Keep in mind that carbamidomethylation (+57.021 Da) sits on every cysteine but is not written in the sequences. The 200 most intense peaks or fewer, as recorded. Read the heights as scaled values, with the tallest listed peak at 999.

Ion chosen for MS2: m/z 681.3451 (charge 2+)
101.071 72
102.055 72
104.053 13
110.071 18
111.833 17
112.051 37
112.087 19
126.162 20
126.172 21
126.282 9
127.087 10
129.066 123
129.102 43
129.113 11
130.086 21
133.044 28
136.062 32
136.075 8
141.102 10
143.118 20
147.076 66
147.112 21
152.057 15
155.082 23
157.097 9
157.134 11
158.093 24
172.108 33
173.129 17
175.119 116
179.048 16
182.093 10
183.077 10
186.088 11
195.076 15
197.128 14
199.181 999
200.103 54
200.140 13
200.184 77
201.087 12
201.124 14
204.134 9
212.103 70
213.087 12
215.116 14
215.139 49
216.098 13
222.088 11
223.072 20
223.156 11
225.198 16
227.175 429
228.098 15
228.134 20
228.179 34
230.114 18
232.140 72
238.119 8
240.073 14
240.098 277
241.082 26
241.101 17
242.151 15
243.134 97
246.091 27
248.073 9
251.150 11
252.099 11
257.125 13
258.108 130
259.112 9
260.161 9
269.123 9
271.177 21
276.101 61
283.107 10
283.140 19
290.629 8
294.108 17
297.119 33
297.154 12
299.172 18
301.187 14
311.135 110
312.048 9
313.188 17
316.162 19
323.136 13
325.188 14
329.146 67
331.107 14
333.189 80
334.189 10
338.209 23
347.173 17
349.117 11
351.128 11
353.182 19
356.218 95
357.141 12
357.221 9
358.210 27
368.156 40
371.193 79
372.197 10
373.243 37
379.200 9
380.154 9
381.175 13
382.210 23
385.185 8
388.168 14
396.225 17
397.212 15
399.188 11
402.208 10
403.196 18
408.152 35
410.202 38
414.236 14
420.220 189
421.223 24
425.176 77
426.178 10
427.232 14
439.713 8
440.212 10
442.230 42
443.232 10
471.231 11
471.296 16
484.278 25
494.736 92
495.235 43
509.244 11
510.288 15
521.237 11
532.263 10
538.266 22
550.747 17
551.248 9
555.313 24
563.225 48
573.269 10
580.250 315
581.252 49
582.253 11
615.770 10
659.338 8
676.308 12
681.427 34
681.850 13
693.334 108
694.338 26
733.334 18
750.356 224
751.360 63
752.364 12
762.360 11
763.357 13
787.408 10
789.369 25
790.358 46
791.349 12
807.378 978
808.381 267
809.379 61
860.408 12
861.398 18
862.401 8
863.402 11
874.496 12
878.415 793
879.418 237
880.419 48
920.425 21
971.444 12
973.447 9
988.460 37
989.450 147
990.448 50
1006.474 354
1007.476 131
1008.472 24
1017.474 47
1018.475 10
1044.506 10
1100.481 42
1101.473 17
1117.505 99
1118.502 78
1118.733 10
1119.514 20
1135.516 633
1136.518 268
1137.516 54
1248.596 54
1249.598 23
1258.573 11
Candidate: IIEQAGGLCSTGR
Posterior probability: 0.99
Chemical formula: C55H96N18O20S
Error: -0.9 ppm
Explained intensity: 82%
Cleavages seen: 12 of 12
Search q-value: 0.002
Order not fixed by the main ion series: none
Annotation:
101.071  Q immonium
102.055  E immonium
112.087  R-NH3 immonium
129.066  internal-AG
129.113  R immonium
133.044  C(cam) immonium
158.093  y1-NH3
172.108  internal-QA-CO
175.119  y1
186.088  internal-AGG
199.181  a2
200.103  internal-QA
200.184  a2 isotope
215.116  y2-NH3
215.139  internal-IE-CO
227.175  b2
228.134  internal-GGL
228.179  b2 isotope
230.114  internal-EQ-CO
232.140  y2
240.098  internal-EQ-H2O
241.101  internal-EQ-H2O isotope
243.134  internal-IE
257.125  internal-QAG
258.108  internal-EQ
259.112  internal-EQ isotope
299.172  internal-AGGL
311.135  internal-EQA-H2O
316.162  y3-NH3
329.146  internal-EQA
331.107  internal-CST-H2O
333.189  y3
334.189  y3 isotope
338.209  b3-H2O
347.173  y6++
349.117  internal-CST
353.182  internal-IEQ-H2O
356.218  b3
357.221  b3 isotope
371.193  internal-IEQ
372.197  internal-IEQ isotope
402.208  y4-H2O
403.196  y4-NH3
420.220  y4
421.223  y4 isotope
439.713  y9++
442.230  internal-IEQA
443.232  internal-IEQA isotope
484.278  b4
494.736  y10-H2O++
495.235  y10-H2O++ isotope
555.313  b5
563.225  y5-NH3
580.250  y5
581.252  y5 isotope
582.253  y5 2nd isotope
676.308  y6-NH3
693.334  y6
694.338  y6 isotope
733.334  y7-NH3
750.356  y7
751.360  y7 isotope
752.364  y7 2nd isotope
789.369  y8-H2O
790.358  y8-NH3
807.378  y8
808.381  y8 isotope
809.379  y8 2nd isotope
860.408  y9-H2O
878.415  y9
879.418  y9 isotope
880.419  y9 2nd isotope
988.460  y10-H2O
989.450  y10-NH3
990.448  y10-NH3 isotope
1006.474  y10
1007.476  y10 isotope
1008.472  y10 2nd isotope
1117.505  y11-H2O
1118.502  y11-H2O isotope
1119.514  y11-H2O 2nd isotope
1135.516  y11
1136.518  y11 isotope
1137.516  y11 2nd isotope
1248.596  y12
1249.598  y12 isotope

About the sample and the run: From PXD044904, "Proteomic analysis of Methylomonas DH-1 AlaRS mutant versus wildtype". The sample was sourced from Methylomonas sp. Sample details: strain: DH-1; material: cells; medium: nitrate mineral salts medium with 20% methane. Protein digestion was performed with trypsin. Measured on Q Exactive Plus (HCD).